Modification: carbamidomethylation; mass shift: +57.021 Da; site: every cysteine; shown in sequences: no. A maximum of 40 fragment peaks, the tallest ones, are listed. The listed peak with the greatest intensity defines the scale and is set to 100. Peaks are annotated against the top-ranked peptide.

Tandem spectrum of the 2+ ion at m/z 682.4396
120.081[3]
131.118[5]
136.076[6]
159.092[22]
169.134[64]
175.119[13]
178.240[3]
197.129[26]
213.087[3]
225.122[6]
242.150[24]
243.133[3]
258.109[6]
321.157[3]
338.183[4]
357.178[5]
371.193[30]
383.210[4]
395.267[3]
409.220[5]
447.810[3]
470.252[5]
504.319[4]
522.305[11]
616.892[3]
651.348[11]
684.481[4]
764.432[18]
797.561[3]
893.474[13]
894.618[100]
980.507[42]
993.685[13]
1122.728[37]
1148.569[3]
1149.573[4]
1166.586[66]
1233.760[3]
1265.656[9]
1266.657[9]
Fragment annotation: {"int. VP-CO": 169.134, "y1": 175.119, "int. VP": 197.129, "b2-NH3": 225.122, "b2": 242.150, "int. QE": 258.109, "int. QEV": 357.178, "b3": 371.193, "int. PLAL": 395.267, "y8^2": 447.810, "y11-H2O^2": 616.892, "y6": 684.481, "y7": 797.561, "y8": 894.618, "y9": 993.685, "y10": 1122.728, "y11-NH3": 1233.760}
Possible identities:
1. IQEVPLALIVLR | 0.99
Precursor error: +3.5 ppm
Intensity explained: 57%
Order taken from the database: I1-Q2, A7-L11

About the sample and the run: The sample was sourced from Moorella thermoacetica ATCC 39073. Digested with trypsin. Precursors were fragmented using HCD; instrument: Orbitrap Fusion Lumos.